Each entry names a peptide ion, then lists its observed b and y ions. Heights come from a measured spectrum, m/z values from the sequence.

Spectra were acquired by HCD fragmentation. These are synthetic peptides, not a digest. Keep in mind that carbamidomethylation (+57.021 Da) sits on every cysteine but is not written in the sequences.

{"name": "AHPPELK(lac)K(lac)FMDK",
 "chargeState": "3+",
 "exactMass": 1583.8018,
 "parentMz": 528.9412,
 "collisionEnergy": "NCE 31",
 "ms2": {"105.055": [0.003, "b2++"],"147.113": [0.483, "y1"],"202.108": [0.031, "b4++"],"209.103": [0.674, "b2"],"262.140": [0.572, "y2"],"266.629": [0.025, "b5++"],"270.628": [0.060, "y4++"],"306.156": [0.072, "b3"],"323.171": [0.002, "b6++"],"370.686": [0.098, "y5++"],"393.180": [0.478, "y3"],"403.209": [0.063, "b4"],"423.229": [0.067, "b7++"],"470.744": [0.176, "y6++"],"523.287": [0.061, "b8++"],"527.286": [0.106, "y7++"],"532.251": [0.337, "b5"],"540.249": [0.693, "y4"],"596.822": [0.008, "b9++"],"640.334": [0.083, "y9++"],"645.336": [0.267, "b6"],"688.860": [0.290, "y10++"],"740.365": [1.000, "y5"],"757.390": [0.012, "y11++"],"845.452": [0.135, "b7"],"940.481": [0.279, "y6"],"1045.568": [0.045, "b8"],"1053.565": [0.058, "y7"],"1192.636": [0.028, "b9"],"1279.660": [0.021, "y9"]}}

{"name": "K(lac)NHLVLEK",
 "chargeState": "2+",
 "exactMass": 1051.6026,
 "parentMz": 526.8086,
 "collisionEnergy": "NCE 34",
 "ms2": {"147.113": [1.000, "y1"],"276.155": [0.333, "y2"],"315.166": [0.238, "b2"],"369.729": [0.142, "y6++"],"389.235": [0.399, "b6++"],"389.239": [0.399, "y3"],"426.751": [0.081, "y7++"],"452.225": [0.425, "b3"],"488.308": [0.234, "y4"],"565.309": [0.597, "b4"],"601.392": [0.235, "y5"],"664.378": [0.804, "b5"],"738.451": [0.326, "y6"],"777.462": [0.273, "b6"],"852.494": [0.160, "y7"],"906.504": [0.270, "b7"]}}

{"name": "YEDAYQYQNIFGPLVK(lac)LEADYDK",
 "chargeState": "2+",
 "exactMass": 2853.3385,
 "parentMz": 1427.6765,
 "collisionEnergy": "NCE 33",
 "ms2": {"147.113": [0.276, "y1"],"262.140": [0.246, "y2"],"293.113": [0.270, "b2"],"408.140": [0.651, "b3"],"425.203": [0.402, "y3"],"479.177": [0.558, "b4"],"540.230": [0.340, "y4"],"611.267": [0.561, "y5"],"642.241": [0.228, "b5"],"740.310": [0.560, "y6"],"770.299": [0.243, "b6"],"853.394": [0.708, "y7"],"933.362": [0.197, "b7"],"1053.510": [1.000, "y8"],"1152.578": [0.288, "y9"],"1175.464": [0.070, "b9"],"1288.548": [0.084, "b10"],"1362.715": [0.523, "y11"],"1419.737": [0.989, "y12"],"1566.805": [0.945, "y13"],"1679.889": [0.197, "y14"],"1793.932": [0.199, "y15"]}}

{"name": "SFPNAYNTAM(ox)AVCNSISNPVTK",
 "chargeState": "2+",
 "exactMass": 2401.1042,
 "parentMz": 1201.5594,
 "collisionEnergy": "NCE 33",
 "ms2": {"248.160": [0.367, "y2"],"444.282": [1.000, "y4"],"446.203": [0.234, "b4"],"558.325": [0.287, "y5"],"645.357": [0.343, "y6"]}}

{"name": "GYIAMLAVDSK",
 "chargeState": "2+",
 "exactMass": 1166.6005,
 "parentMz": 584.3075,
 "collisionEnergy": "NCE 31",
 "ms2": {"147.113": [0.439, "y1"],"221.092": [0.861, "b2"],"234.145": [1.000, "y2"],"260.142": [0.208, "y5++"],"334.176": [0.430, "b3"],"349.172": [0.513, "y3"],"405.213": [0.172, "b4"],"417.723": [0.031, "y8++"],"448.240": [0.229, "y4"],"474.265": [0.007, "y9++"],"519.277": [0.440, "y5"],"536.254": [0.085, "b5"],"632.361": [0.479, "y6"],"763.402": [0.673, "y7"],"819.443": [0.050, "b8"],"834.439": [0.962, "y8"],"934.470": [0.009, "b9"],"947.523": [0.322, "y9"],"1021.502": [0.015, "b10"]}}

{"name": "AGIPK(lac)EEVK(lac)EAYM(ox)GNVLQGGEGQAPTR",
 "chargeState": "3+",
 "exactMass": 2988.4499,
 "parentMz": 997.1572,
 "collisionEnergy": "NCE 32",
 "ms2": {"129.066": [0.034, "b2"],"175.119": [0.201, "y1"],"242.150": [0.093, "b3"],"339.203": [0.034, "b4"],"373.219": [0.381, "y3"],"444.257": [0.269, "y4"],"500.744": [0.013, "y10++"],"539.319": [0.136, "b5"],"557.286": [0.049, "y11++"],"572.315": [0.010, "y5"],"613.319": [0.055, "b10++"],"629.337": [0.286, "y6"],"668.361": [0.096, "b6"],"692.352": [0.025, "y14++"],"730.369": [0.019, "b12++"],"758.379": [0.120, "y7"],"797.404": [0.068, "b7"],"803.887": [0.021, "b13++"],"815.401": [0.188, "y8"],"847.402": [0.029, "y16++"],"872.422": [1.000, "y9"],"896.472": [0.072, "b8"],"938.953": [0.051, "b16++"],"947.442": [0.009, "y18++"],"1000.481": [0.555, "y10"],"1059.525": [0.013, "b18++"],"1096.589": [0.056, "b9"],"1113.565": [0.531, "y11"],"1116.546": [0.032, "b20++"],"1212.633": [0.073, "y12"],"1225.631": [0.067, "b10"],"1296.668": [0.072, "b11"],"1357.653": [0.003, "b25++"],"1374.661": [0.044, "y24++"],"1383.698": [0.114, "y14"],"1459.714": [0.031, "y26++"],"1459.731": [0.031, "b12"],"1530.733": [0.019, "y15"],"1606.767": [0.017, "b13"],"1663.788": [0.019, "b14"],"1764.833": [0.012, "y17"]}}